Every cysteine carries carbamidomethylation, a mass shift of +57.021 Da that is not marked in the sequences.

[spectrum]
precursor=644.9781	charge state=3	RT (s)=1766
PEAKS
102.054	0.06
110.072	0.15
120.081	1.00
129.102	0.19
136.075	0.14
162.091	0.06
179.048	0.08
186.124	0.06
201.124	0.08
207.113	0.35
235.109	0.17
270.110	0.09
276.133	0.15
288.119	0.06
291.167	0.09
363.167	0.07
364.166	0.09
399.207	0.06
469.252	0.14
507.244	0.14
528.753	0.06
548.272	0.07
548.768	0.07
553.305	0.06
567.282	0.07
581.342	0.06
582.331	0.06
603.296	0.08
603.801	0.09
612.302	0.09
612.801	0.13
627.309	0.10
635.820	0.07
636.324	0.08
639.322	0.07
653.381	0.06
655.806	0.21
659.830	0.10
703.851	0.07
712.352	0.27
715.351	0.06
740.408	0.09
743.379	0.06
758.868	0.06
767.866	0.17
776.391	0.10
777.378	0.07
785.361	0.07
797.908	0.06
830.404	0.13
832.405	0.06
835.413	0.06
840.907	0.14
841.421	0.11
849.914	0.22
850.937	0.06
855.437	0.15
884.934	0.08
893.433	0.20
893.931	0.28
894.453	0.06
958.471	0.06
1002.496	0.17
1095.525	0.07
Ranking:
#1 FSFQLSQHQSVHSEGKS (confidence 99%)
Modified residues: none
Calculated mass: 1931.9126 Da
Precursor error: -0.1 ppm
Matched intensity: 62%
Backbone bonds with an ion: 12 of 16
Residues the ladder does not order: V11-H12, S13-E14, G15-S17
Ion assignments: E immonium 102.054, H immonium 110.072, F immonium 120.081, int. GK 186.124, int. LS 201.124, a(2) 207.113, b(2) 235.109, y(3) 291.167, int. SFQ 363.167, b(3)-H2O 364.166, y(5) 507.244, y(10) 2+ 548.272, y(10) 2+ iso1 548.768, y(11)-H2O 2+ 603.296, y(11)-H2O 2+ iso1 603.801, y(11) 2+ 612.302, y(11) 2+ iso1 612.801, b(11)-H2O 2+ 636.324, y(12) 2+ 655.806, y(13) 2+ 712.352, y(7) 743.379, y(14)-NH3 2+ 767.866, y(14) 2+ 776.391, y(8) 830.404, y(15)-H2O 2+ 840.907, y(15) 2+ 849.914, y(16) 2+ 893.433, y(16) 2+ iso1 893.931, y(9) 958.471, y(10) 1095.525

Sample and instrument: The sample: run type: standard. Acquired with HCD fragmentation. These are synthetic peptides, not a digest.